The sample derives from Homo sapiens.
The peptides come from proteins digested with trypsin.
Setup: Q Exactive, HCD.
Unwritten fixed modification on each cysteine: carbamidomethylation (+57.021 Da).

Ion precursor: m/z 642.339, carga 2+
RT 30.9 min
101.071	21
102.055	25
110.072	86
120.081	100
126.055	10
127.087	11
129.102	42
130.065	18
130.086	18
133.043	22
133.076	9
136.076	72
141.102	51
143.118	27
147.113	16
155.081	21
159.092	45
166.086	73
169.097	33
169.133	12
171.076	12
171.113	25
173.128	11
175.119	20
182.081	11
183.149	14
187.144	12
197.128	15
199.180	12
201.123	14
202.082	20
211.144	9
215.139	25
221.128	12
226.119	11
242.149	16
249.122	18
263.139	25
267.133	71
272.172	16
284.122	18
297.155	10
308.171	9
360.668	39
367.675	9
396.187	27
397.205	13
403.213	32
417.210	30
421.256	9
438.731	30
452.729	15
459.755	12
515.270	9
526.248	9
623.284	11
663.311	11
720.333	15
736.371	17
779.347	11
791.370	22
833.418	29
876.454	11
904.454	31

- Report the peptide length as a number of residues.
  12 residues in total.

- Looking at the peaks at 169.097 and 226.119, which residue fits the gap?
  Between the peaks lies a gap of 57.022, matching glycine (G), for which the residue mass is 57.021.

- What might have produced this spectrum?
  1) APGELEHGLITF (99%)

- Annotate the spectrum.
  102.055 immonium E; 110.072 immonium H; 120.081 immonium F; 141.102 a2; 166.086 y1; 169.097 b2; 226.119 b3; 249.122 y2-H2O; 267.133 y2; 284.122 internal PGE; 308.171 internal HGL; 367.675 b7++; 396.187 b8++; 397.205 internal PGEL; 421.256 internal HGLI; 452.729 b9++; 526.248 internal PGELE; 663.311 internal PGELEH; 791.370 b8; 876.454 a9; 904.454 b9